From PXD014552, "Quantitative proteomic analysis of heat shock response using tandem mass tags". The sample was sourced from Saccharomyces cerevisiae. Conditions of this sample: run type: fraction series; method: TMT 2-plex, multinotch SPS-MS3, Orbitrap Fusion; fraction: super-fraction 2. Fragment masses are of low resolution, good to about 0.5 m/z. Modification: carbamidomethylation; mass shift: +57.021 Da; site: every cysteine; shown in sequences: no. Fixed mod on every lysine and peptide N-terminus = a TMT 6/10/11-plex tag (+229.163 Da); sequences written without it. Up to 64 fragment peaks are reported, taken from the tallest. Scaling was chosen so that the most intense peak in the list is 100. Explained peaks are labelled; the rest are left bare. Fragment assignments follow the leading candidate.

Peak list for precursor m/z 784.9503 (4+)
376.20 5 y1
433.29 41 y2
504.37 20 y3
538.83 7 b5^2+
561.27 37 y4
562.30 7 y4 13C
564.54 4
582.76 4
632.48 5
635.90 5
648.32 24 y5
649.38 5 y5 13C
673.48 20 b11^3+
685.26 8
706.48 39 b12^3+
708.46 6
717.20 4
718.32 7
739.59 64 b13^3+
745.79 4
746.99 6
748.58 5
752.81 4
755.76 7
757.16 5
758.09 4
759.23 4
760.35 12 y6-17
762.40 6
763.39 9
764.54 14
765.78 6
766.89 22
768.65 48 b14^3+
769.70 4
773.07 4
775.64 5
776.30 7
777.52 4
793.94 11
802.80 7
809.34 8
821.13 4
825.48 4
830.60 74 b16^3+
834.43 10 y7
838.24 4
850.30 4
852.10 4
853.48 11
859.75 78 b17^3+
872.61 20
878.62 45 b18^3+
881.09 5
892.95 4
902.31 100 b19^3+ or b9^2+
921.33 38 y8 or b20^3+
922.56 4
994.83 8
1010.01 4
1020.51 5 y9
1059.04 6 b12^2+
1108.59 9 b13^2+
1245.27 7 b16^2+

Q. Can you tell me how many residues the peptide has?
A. 21 residues long.

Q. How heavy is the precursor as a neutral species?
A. 3135.772 Da, which is the difference m/z − 1.00728 multiplied by 4.

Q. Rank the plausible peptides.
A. LM(ox)KNDKQNQTIVVSGESGAGK
How sure: high
Lower-ranked matches: nothing close